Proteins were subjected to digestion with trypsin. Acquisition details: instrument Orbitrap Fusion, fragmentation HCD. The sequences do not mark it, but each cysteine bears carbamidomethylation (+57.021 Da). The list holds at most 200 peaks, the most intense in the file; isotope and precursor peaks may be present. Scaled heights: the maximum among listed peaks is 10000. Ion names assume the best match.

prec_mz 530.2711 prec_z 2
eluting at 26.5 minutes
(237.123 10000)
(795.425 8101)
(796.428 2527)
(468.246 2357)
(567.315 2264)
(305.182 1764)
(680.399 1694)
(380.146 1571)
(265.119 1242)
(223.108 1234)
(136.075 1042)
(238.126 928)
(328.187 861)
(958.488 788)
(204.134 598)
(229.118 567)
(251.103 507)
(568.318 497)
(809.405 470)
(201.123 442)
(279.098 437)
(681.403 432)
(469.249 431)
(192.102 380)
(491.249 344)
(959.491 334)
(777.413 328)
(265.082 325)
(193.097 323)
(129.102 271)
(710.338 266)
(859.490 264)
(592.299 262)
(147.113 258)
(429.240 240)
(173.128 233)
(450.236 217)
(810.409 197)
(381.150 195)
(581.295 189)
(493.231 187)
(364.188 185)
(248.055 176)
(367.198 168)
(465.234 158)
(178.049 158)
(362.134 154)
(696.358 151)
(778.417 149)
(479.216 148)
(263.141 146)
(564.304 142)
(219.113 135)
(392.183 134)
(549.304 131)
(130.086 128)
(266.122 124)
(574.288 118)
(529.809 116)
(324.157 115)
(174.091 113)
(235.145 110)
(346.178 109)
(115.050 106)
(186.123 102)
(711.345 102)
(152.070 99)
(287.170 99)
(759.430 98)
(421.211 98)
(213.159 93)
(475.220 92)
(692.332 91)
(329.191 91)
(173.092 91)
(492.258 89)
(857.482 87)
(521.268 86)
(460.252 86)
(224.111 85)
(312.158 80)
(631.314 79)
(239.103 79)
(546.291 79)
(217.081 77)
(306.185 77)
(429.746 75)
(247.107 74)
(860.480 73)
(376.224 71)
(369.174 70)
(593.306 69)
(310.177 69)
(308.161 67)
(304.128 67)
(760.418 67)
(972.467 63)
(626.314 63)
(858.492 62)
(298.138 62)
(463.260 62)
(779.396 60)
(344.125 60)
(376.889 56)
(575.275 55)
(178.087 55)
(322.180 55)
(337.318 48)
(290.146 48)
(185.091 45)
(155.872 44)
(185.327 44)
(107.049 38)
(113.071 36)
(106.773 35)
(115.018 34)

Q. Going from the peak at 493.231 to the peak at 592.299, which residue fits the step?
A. Taking the difference yields 99.068, in agreement with valine (V), residue mass 99.068.

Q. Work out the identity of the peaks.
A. y1+ +K 147.11, y2+ +G 204.13, y3+ +T 305.18, y4+ +Y 468.25, y5+ +V 567.32, y6+ +I 680.40, y7+ +D 795.43, y8+ +Y 958.49, b2+ +TY 265.12, b3+ +D 380.15, b4+ +I 493.23, b5+ +V 592.30, y1-H2O+ 129.10, y1-NH3+ 130.09, y2-H2O+ 186.12, y3-H2O+ 287.17, y4-H2O+ 450.24, y5-H2O+ 549.30, y7-H2O+ 777.41, b2-H2O+ 247.11, b3-H2O+ 362.13, b4-H2O+ 475.22, b5-H2O+ 574.29, a2+ 237.12, a4+ 465.23, a5+ 564.30, parent-H2O++ 521.27, int DI-CO 201.12, int IV 213.16, int DI 229.12, int VY-CO 235.15, int YD-CO 251.10, int VY 263.14, int YD 279.10, int DIV 328.19, int VYT-H2O 346.18, int VYT 364.19, int IVY 376.22, int YDI 392.18, int VYTG 421.21, int YDIV 491.25, Y immonium 136.08, a2+ M+1 238.13, b2+ M+1 266.12, y3+ M+1 306.19, int DIV M+1 329.19, b3+ M+1 381.15, y4+ M+1 469.25, y5+ M+1 568.32, b5+ M+1 593.31, y6+ M+1 681.40, y7-H2O+ M+1 778.42, y7+ M+1 796.43, y8+ M+1 959.49

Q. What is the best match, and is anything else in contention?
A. TYDIVYTGK
Match confidence: 0.99
Alternatives: none found

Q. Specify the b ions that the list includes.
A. b2, b3, b4 and b5.